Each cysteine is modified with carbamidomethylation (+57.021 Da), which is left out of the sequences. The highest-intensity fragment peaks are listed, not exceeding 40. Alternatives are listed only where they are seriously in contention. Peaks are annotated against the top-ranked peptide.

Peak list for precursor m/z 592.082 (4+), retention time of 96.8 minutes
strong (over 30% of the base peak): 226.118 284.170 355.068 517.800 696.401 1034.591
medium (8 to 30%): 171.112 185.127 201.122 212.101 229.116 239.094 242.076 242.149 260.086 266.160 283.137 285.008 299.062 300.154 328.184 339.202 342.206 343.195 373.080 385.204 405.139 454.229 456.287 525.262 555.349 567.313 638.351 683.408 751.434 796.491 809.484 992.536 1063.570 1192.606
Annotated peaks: internal DGS-18 (242.076); internal DGS (260.086); y_2-18 (266.160); y_2 (284.170); internal IGE (300.154); internal DLV (328.184); internal PQI (339.202); b_6^2 (342.206); b_3 (343.195); b_4 (456.287); y_9^2 (517.800); internal PQIGE (525.262); b_5 (555.349); y_20^4 (567.313); internal PQIGEL (638.351); b_6 (683.408); y_6 (696.401); b_7 (796.491); y_7 (809.484); y_9 (1034.591)
Peptide: VKDLVQLLDGSYPQIGELIHK [90%]
Modified residues: none; Formula: C108H177N27O32; Theoretical neutral mass: 2364.3053 Da; Share of listed intensity explained: 50%; Cleavages seen: 10 of 20; Source protein: Molybdopterin synthase catalytic subunit (NITMOv2_1438, A0A0K2GA93); Protein positions: 58-78; Species: Nitrospira moscoviensis

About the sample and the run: The sample was taken from Nitrospira moscoviensis. The proteins were cleaved with trypsin. Which instrument? Q Exactive.